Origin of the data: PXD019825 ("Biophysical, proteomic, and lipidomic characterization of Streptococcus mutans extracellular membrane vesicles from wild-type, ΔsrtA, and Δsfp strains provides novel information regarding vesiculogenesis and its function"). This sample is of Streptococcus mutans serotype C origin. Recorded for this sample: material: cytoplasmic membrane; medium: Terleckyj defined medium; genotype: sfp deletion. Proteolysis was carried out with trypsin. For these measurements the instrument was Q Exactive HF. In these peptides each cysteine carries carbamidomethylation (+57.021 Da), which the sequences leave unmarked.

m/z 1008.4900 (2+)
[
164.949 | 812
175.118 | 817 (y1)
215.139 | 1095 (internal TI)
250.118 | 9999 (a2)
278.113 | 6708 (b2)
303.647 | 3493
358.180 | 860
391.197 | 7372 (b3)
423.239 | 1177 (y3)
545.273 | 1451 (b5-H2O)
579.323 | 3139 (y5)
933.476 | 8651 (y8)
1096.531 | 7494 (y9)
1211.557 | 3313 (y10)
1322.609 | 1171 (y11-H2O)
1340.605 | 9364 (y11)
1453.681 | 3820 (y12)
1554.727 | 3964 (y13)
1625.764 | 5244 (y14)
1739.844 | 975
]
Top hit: NYIATIEDYPQEGVTFR
Posterior probability: 0.99
Alternative assignments: none in contention
Molecular formula: C91H134N22O30 | Calculated monoisotopic mass: 2014.9636 Da | Bonds covered: 11 of 16 | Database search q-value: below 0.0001 | Neutral mass: 2014.965 Da | Order not shown by the fragments: N1-Y2, P10-E12, G13-V14, T15-F16